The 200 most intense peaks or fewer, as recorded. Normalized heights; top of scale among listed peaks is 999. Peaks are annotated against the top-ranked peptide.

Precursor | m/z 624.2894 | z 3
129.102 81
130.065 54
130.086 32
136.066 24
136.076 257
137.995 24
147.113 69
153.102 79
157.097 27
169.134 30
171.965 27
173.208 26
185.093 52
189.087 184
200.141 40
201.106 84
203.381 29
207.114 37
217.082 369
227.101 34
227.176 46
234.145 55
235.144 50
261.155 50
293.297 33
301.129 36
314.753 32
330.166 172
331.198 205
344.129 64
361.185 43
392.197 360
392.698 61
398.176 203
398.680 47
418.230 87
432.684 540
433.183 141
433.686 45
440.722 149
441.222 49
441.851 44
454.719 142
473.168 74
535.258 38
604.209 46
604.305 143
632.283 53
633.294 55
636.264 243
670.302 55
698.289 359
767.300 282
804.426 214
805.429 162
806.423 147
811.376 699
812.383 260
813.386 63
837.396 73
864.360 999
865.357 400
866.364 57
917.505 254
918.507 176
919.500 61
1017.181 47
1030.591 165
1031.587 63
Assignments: 147.113 y1; 261.155 y3; 392.197 y4; 636.264 y6; 767.300 y7; 864.360 y8; 432.684 y8²⁺; 398.176 b3; 698.289 b5; 811.376 b6; 454.719 b7²⁺; 129.102 y1-H2O; 130.086 y1-NH3; 207.114 a2; 670.302 a5; 301.129 internal YH; 344.129 internal PMD; 473.168 internal PMDE; 604.209 internal PMDEM; 136.076 Y immonium; 433.183 y8²⁺ 13C; 433.686 y8²⁺ 13C2; 812.383 b6 13C; 813.386 b6 13C2; 865.357 y8 13C; 866.364 y8 13C2
Ranked matches: {"SFYHYLPVPMDEMGGK": "99%"}
Modifications: none
Monoisotopic mass: 1869.8430 Da
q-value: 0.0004
Species: Mus musculus
Neutral mass: 1869.846 Da
Specificity: one end was not made by the enzyme
Order taken from the database: S1-Y3, H4-Y5, D11-E12

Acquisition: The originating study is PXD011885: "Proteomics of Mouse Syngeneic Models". The sample derives from Mus musculus. Recorded for this sample: strain: EMT6; tumor type: breast cancer; extract: membrane-enriched fraction. Enzyme used for proteolysis: trypsin. Fragmentation was carried out by HCD, with Q Exactive as the instrument.